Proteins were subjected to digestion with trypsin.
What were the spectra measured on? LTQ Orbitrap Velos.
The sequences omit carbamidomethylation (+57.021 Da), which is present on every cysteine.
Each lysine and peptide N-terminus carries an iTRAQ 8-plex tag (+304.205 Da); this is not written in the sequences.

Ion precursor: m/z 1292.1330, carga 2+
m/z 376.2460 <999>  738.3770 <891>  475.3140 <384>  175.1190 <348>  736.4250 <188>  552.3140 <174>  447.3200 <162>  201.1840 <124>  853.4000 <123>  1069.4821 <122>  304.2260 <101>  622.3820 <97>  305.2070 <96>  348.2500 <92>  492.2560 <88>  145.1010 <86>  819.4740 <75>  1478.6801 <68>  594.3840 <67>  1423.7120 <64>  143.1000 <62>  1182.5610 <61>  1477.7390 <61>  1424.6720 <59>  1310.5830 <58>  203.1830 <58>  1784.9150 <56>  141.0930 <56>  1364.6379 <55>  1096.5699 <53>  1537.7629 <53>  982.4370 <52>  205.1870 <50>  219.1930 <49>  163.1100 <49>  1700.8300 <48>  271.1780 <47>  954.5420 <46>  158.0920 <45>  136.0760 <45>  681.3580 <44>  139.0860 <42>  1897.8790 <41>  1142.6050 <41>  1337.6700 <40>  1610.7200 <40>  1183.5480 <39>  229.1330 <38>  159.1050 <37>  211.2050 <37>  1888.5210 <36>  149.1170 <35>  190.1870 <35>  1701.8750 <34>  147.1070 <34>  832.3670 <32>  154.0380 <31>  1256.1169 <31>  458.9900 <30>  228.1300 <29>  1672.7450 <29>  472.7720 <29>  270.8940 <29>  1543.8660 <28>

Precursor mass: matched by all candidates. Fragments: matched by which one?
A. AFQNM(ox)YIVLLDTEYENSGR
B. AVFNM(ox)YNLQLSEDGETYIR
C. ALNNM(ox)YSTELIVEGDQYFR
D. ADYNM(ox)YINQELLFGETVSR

Answer B: AVFNM(ox)YNLQLSEDGETYIR. Matched b and y fragment ions: 2 for A, 15 for B, 2 for C and 2 for D.

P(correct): 99%
Ion assignments: immonium Y at 136.08, y1-NH3 at 158.09, y1 at 175.12, y2-NH3 at 271.18, a1 at 348.25, b1 at 376.25, a2 at 447.32, b2 at 475.31, y4 at 552.31, a3 at 594.38, b3 at 622.38, y5 at 681.36, b4 at 736.43, y6 at 738.38, y7 at 853.40, y8 at 982.44, y9 at 1069.48, b7-CH4SO at 1096.57, y10 at 1182.56, y12 at 1423.71, y13 at 1537.76, y14 at 1700.83, y16-CH4SO at 1897.88